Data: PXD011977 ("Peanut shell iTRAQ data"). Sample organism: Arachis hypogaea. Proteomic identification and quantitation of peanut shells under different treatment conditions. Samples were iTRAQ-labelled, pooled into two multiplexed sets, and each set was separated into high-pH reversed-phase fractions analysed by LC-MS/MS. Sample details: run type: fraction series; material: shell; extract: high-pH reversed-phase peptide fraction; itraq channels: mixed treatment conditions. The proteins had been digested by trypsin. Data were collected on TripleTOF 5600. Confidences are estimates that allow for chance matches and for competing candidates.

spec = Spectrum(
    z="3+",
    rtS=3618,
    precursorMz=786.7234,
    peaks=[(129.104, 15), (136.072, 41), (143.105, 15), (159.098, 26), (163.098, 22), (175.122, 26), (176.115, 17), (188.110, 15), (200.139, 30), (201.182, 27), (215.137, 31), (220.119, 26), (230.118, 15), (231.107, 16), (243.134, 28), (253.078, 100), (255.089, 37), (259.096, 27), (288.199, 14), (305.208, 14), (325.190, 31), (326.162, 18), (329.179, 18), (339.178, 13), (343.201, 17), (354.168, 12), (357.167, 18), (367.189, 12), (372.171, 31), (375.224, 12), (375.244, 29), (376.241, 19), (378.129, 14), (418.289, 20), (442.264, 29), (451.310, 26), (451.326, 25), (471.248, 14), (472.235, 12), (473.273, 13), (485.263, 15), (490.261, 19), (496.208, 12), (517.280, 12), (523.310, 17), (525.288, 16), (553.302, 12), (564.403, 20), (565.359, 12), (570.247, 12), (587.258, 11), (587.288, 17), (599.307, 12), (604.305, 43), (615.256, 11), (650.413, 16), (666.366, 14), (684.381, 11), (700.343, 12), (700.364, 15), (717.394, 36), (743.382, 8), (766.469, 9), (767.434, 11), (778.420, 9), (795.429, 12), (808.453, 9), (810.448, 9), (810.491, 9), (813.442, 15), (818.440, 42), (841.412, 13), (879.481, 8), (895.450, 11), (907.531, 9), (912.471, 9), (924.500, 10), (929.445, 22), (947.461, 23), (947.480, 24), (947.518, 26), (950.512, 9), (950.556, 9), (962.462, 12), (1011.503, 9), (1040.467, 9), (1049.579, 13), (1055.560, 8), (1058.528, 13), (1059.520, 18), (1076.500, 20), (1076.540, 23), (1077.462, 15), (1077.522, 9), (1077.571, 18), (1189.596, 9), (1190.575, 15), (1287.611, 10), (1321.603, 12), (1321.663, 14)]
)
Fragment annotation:
y1	175.122
y2	288.199
y4	490.261
y5	604.305
y6	717.394
y7	818.440
y8	947.480
y9	1076.540
y10	1189.596
b2	215.137
b3	343.201
b4	442.264
b6	684.381
b7	813.442
b9	1055.560
y5-NH3	587.288
y6-NH3	700.364
y9-H2O	1058.528
b3-H2O	325.190
b7-H2O	795.429
internal TQV	329.179
internal VLEE	471.248
internal LEEL	485.263
Candidate sequences: {"ITQVLEELENLEETLNDSIR": 0.99}
Modifications: none
Formula: C100H168N26O39
Precursor mass error: -20.3 ppm
Matched intensity: 27%
Bond coverage: 15 of 19
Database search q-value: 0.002
Precursor neutral mass: 2357.148 Da